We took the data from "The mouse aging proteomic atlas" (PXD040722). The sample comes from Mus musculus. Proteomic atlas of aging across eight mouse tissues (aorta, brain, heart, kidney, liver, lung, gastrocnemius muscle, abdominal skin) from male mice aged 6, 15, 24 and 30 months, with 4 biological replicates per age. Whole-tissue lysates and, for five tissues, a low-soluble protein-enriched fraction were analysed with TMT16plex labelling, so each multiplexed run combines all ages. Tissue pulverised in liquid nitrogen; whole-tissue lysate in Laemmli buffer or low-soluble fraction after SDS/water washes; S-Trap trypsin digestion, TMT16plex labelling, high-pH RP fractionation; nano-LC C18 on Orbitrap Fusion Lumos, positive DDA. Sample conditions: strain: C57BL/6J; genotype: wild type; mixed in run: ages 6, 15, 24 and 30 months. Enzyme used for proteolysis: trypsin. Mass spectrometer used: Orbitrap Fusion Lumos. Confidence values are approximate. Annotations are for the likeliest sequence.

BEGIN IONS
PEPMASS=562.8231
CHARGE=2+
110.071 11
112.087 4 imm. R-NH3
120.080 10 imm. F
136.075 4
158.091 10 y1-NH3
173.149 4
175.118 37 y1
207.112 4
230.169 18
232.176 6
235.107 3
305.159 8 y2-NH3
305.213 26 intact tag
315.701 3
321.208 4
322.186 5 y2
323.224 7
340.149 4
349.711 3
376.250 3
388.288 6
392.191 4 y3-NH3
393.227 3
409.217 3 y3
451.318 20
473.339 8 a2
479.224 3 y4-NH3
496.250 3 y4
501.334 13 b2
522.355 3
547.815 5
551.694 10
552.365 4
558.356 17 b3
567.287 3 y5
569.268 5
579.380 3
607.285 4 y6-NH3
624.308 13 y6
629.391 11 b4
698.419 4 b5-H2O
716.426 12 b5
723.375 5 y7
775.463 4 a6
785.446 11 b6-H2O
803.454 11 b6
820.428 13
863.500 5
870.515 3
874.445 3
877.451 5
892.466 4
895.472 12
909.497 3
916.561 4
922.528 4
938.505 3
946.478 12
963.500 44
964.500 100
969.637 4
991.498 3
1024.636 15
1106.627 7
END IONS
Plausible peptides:
1. [+304.2071]-PVGASSFR - 99%
Mods: a TMTpro tag on the N-terminus
Elemental formula: C44[13C]7H82N12[15N]2O14
Monoisotopic mass: 1123.6310 Da
Explained intensity: 37%
Bonds covered: 7 of 7
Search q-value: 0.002